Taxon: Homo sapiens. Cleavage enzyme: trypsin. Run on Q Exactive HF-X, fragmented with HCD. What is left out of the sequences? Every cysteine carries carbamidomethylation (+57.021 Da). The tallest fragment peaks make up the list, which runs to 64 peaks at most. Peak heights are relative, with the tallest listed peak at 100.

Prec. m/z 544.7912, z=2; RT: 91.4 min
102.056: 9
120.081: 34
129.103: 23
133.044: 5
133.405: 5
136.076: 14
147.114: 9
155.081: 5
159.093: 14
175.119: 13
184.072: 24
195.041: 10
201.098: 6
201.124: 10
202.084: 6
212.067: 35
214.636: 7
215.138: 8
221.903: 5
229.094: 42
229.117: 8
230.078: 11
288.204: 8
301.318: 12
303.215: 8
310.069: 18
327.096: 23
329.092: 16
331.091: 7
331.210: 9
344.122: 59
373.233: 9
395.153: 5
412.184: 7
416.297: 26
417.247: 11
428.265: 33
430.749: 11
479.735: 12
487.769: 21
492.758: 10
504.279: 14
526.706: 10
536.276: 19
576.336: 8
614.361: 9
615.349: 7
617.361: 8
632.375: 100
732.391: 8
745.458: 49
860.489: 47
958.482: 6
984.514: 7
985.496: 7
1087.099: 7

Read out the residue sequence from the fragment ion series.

Charge 2+ and m/z 544.7912 put the neutral mass of the precursor at 1087.568 Da.

y-ion ladder, read starting at the C-terminus, from H2O plus a proton (19.018):
y1 147.114: +128.096 = K
y2 303.215: +156.101 = R
y3 416.297: +113.082 = L/I
y5 632.375: +216.078 = a gap that may be D + T, or E + S (this step gives no order)
y6 745.458: +113.083 = L/I
y7 860.489: +115.031 = D
Remaining mass between the last y ion and MH+: 228.09 = a gap that may be M + P, or N + N (this step gives no order)

b ions in order from the N-terminus, measured from a proton (1.007):
b2 229.094: +228.087 = a gap that may be M + P, or N + N (this step gives no order)
b3 344.122: +115.028 = D

Together the steps give {228.087}DL{216.078}LRK, with each open stretch written as its mass. L = Leu or Ile.

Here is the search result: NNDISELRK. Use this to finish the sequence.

NN weighs 228.086, for the gap of 228.087.
SE weighs 216.075, for the gap of 216.078.
Its calculated mass is 1087.562 Da, and the precursor gives 1087.568.

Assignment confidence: 0.99
Peaks accounted for: y1 147.114, y2 303.215, y3 416.297, y5 632.375, y6 745.458, y6^2 373.233, y7 860.489, y7^2 430.749, y8^2 487.769, b2 229.094, b3 344.122, y1-18 129.103, y5-18 614.361, y5-17 615.349, b2-17 212.067, b3-17 327.096, a2 201.098, p-17^2 536.276, internal IS 201.124, internal ND-28 202.084, internal DI 229.117, internal ND 230.078, E immonium 102.056